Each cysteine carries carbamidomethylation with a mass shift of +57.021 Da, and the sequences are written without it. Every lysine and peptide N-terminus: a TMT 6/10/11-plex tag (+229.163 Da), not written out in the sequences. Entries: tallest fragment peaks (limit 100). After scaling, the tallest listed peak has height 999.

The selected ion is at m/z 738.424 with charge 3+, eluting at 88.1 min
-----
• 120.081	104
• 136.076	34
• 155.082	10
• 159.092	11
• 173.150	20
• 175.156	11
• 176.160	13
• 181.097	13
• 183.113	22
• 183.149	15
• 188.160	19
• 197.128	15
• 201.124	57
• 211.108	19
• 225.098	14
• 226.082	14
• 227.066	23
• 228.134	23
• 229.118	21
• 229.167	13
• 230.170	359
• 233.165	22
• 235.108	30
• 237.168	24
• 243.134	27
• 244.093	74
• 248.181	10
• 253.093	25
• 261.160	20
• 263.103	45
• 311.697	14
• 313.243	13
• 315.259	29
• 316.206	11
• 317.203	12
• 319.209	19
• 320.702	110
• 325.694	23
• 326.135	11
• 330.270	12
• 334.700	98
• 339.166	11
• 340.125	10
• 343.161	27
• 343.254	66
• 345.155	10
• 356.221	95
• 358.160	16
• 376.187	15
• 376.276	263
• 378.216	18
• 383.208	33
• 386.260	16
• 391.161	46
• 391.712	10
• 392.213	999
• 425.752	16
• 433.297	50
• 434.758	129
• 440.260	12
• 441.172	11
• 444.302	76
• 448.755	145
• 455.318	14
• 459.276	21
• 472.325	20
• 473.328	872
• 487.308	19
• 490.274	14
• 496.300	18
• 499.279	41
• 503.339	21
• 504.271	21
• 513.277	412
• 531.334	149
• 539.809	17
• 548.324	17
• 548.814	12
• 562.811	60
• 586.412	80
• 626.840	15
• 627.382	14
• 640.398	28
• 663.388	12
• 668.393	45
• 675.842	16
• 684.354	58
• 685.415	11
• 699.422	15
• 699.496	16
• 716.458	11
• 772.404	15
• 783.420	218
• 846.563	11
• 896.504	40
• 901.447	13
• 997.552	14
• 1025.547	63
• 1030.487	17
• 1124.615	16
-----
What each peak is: b5^2 at 392.213; y2 at 473.328; b7^2 at 513.277; intact tag at 230.170; y1 at 376.276; b5 at 783.420; b3 at 531.334; b6^2 at 448.755; Imm-F at 120.081; b4^2 at 334.700; y3 at 586.412; b2 at 444.302; QD internal at 244.093; b1 at 343.254; b7 at 1025.547; b8^2 at 562.811; b10^2 at 684.354; DI-28 internal at 201.124; QDF internal at 391.161; DF internal at 263.103; b4 at 668.393; b6 at 896.504; b5-18^2 at 383.208; DF-28 internal at 235.108; a1 at 315.259; a4 at 640.398; IE internal at 243.134; VQD internal at 343.161; HD internal at 253.093; y2^2 at 237.168; b4-18^2 at 325.694; VQ internal at 228.134; FL-28 internal at 233.165; a3 at 503.339; b7-18^2 at 504.271; DI internal at 229.118; FL internal at 261.160; DIE internal at 358.160; b8 at 1124.615; y4 at 699.496; b10-17^2 at 675.842; b9^2 at 626.840; DFL internal at 376.187; y2-18 at 455.318; SH internal at 225.098; a7 at 997.552; TSHD internal at 441.172; y5 at 846.563; SHD internal at 340.125
Hits:
1) ITSHDIEVQDFLIPK, 0.99
Mods: only the fixed ones
Elemental formula: C96[13C]8H167N21[15N]2O29
Explained intensity: 81%
Cleavages seen: 14 of 14
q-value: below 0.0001
Source protein: Cytochrome P450 2D9 (Cyp2d9, P11714)
Precursor neutral mass: 2212.250 Da

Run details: Biological source: Mus musculus. Recorded for this sample: material: liver. The digesting enzyme was trypsin. The instrument in this experiment was Q Exactive HF.